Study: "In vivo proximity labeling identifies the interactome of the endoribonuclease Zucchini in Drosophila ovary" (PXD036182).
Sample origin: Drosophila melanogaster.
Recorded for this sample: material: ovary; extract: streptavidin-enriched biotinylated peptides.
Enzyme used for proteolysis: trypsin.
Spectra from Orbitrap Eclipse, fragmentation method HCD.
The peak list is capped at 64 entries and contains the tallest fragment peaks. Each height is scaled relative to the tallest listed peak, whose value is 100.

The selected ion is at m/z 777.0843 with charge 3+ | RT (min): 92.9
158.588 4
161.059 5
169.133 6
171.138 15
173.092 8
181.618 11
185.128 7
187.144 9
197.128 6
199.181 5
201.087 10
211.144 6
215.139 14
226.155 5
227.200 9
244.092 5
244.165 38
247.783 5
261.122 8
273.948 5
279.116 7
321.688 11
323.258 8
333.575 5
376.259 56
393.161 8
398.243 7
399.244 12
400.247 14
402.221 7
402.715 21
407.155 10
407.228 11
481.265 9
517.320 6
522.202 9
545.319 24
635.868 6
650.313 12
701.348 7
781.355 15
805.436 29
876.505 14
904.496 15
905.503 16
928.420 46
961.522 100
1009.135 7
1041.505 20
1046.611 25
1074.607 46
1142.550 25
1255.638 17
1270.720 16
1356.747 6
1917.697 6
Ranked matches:
  ARGFLPYVGIITIFMNEYPK	0.99
Modifications: none | Elemental formula: C112H169N25O27S | Calculated monoisotopic mass: 2328.2340 Da | Matched intensity: 70% | Species: Drosophila melanogaster | Observed mass: 2328.231 Da | Order not shown by the fragments: A1-L5, N16-E17, P19-K20
Assignments: 187.144 is int(IT-CO) | 197.128 is int(IT-H2O) | 211.144 is int(LP) | 215.139 is int(IT) | 226.155 is y2-H2O | 244.092 is int(NE) | 244.165 is y2 | 261.122 is int(PY) | 279.116 is int(FM) | 321.688 is b6 2+ | 393.161 is int(FMN) | 407.155 is int(NEY) | 407.228 is y3 | 481.265 is b9 2+ | 517.320 is a5 | 522.202 is int(FMNE) | 545.319 is b5 | 635.868 is b12-H2O 2+ | 650.313 is y5 | 781.355 is y6 | 805.436 is b7 | 876.505 is a8 | 904.496 is b8 | 905.503 is b8 M+1 | 928.420 is y7 | 961.522 is b9 | 1041.505 is y8 | 1046.611 is a10 | 1074.607 is b10 | 1142.550 is y9 | 1255.638 is y10 | 1270.720 is b12-H2O